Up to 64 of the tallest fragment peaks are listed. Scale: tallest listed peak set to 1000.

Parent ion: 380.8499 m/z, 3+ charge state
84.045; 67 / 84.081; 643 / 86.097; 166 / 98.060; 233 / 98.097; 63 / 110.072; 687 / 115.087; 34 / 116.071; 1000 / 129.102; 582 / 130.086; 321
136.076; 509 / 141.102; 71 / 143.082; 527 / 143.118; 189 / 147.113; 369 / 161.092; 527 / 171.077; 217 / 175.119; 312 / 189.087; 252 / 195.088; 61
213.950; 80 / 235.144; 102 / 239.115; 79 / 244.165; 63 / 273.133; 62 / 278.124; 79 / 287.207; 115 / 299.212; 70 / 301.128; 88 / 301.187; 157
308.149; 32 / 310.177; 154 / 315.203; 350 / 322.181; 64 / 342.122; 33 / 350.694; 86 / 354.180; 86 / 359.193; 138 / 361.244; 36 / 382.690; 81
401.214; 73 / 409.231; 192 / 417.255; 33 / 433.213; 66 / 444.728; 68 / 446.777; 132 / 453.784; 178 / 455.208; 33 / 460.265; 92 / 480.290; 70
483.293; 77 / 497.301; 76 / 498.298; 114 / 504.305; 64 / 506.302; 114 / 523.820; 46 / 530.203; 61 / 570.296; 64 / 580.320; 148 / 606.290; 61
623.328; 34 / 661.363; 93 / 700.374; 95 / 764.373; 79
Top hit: STSTGHM[Oxidation]IYK - 0.99
Elemental formula: C48H77N13O17S
Calculated monoisotopic mass: 1139.5281 Da
Precursor error: -0.2 ppm
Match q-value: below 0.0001
Identified fragments:
84.08: immonium K-NH3
86.10: immonium L/I
110.07: immonium H
129.10: y1-H2O
130.09: y1-NH3
136.08: immonium Y
147.11: y1
161.09: a2
171.08: b2-H2O
189.09: b2
310.18: y2
322.18: y5-CH4SO(2+)
342.12: internal GHM[Oxidation]
350.69: y6-CH4SO(2+)
354.18: y5(2+)
382.69: y6(2+)
401.21: y7-CH4SO(2+)
433.21: y7(2+)
455.21: internal GHM[Oxidation]I
570.30: y4
700.37: y6-CH4SO
764.37: y6

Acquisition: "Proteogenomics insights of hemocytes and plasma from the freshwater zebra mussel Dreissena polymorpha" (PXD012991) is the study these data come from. Organism of origin: Dreissena polymorpha. Cleaved with trypsin. The instrument was Q Exactive.